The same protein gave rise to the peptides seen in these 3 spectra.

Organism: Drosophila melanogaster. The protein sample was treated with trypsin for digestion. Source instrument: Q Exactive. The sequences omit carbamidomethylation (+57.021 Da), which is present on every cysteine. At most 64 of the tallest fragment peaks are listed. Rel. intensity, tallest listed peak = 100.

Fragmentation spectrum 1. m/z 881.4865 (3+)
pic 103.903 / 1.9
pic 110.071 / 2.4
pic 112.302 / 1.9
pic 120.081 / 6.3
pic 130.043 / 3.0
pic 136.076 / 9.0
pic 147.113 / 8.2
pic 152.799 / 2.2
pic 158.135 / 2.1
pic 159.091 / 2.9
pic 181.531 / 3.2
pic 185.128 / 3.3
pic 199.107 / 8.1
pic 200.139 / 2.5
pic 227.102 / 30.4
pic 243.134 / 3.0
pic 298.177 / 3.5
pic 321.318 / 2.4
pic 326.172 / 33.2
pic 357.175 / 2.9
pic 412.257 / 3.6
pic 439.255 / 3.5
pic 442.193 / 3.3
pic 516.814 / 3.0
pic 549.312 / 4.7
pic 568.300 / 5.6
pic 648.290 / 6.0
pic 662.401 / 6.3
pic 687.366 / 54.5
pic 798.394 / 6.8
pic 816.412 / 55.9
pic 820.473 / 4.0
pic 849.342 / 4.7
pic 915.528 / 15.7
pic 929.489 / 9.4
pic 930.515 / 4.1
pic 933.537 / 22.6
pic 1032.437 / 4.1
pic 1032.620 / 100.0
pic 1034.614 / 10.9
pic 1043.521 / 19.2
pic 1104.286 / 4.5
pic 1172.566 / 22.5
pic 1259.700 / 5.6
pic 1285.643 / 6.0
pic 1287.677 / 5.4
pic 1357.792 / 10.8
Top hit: LLQGHIASLVPEVLENIEPASDAVK
Posterior probability: 99%
Lower-ranked matches: -
Identified fragments: 147.113 y1 | 687.366 y7 | 816.412 y8 | 929.489 y9 | 1043.521 y10 | 1172.566 y11 | 1285.643 y12 | 412.257 b4 | 549.312 b5 | 662.401 b6 | 820.473 b8 | 933.537 b9 | 1032.620 b10 | 516.814 b10^2 | 1357.792 b13 | 798.394 y8-18 | 915.528 b9-18 | 185.128 int. IA | 199.107 int. PE-28 | 227.102 int. PE | 243.134 int. LE | 326.172 int. VPE | 357.175 int. LEN | 439.255 int. LVPE | 442.193 int. PASDA | 568.300 int. PEVLE | 110.071 Imm-H

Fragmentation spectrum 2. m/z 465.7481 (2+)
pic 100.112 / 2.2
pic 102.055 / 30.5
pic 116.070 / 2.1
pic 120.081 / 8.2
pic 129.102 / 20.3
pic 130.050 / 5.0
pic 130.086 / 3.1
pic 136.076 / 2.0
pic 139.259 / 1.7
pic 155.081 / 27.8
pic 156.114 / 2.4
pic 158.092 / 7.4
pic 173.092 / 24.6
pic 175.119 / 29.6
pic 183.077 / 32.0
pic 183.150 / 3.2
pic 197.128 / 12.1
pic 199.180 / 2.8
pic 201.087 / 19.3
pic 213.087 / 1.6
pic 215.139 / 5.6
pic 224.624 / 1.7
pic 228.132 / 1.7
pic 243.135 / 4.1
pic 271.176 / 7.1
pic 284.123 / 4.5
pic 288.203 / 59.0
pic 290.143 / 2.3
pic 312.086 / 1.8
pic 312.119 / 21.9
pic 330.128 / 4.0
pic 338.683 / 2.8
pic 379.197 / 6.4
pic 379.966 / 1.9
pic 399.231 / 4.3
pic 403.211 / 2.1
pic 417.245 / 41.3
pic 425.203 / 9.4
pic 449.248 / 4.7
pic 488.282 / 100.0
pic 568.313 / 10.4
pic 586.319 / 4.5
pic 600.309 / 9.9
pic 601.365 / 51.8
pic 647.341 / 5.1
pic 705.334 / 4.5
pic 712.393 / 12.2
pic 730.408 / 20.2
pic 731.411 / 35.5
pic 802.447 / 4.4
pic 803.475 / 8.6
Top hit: EAELAELR
Posterior probability: 99%
Lower-ranked matches: -
Identified fragments: 175.119 y1 | 288.203 y2 | 417.245 y3 | 488.282 y4 | 601.365 y5 | 730.408 y6 | 201.087 b2 | 330.128 b3 | 158.092 y1-17 | 271.176 y2-17 | 399.231 y3-18 | 712.393 y6-18 | 183.077 b2-18 | 312.119 b3-18 | 425.203 b4-18 | 102.055 a1 | 173.092 a2 | 215.139 int. EL-28 | 243.135 int. EL

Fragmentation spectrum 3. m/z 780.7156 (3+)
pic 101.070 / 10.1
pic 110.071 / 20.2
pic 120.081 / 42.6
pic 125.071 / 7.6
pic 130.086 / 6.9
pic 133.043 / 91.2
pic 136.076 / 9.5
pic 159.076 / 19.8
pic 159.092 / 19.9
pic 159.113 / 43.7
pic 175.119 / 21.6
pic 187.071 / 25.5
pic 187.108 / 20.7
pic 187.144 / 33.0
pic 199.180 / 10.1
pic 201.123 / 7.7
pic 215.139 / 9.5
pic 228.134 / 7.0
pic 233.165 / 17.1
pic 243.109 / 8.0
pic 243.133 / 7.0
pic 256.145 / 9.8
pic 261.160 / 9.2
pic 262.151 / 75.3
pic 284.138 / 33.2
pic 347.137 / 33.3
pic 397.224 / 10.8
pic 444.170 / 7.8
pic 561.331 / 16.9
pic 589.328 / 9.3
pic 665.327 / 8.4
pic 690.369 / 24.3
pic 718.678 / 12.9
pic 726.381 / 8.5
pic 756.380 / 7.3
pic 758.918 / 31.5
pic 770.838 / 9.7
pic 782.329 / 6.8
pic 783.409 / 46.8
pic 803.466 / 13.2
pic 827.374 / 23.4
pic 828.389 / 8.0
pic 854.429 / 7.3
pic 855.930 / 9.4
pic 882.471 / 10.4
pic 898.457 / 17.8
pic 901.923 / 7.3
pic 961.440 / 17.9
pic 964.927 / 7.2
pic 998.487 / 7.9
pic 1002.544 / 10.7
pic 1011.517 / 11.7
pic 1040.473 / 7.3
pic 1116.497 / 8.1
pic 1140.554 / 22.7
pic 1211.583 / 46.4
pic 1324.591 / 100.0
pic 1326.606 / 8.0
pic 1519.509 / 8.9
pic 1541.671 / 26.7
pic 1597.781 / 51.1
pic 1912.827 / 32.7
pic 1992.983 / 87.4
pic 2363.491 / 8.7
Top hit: SVCPWLSAEVAEEVGHIVDSR
Posterior probability: 99%
Lower-ranked matches: -
Identified fragments: 175.119 y1 | 262.151 y2 | 589.328 y5 | 726.381 y6 | 783.409 y7 | 882.471 y8 | 1011.517 y9 | 1140.554 y10 | 1211.583 y11 | 1597.781 y15 | 855.930 y16^2 | 718.678 y19^3 | 187.108 b2 | 347.137 b3 | 159.113 a2 | 397.224 int. PWL | 444.170 int. CPW | 110.071 Imm-H | 133.043 Imm-C(cam) | 159.092 Imm-W

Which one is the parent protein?
GH13213p (Rsph3, Q9VRY7).

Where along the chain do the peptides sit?
EAELAELR (492-499), LLQGHIASLVPEVLENIEPASDAVK (538-562), SVCPWLSAEVAEEVGHIVDSR (569-589).

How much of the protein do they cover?
Residues covered: 54; residues in the protein: 659; coverage: 8%.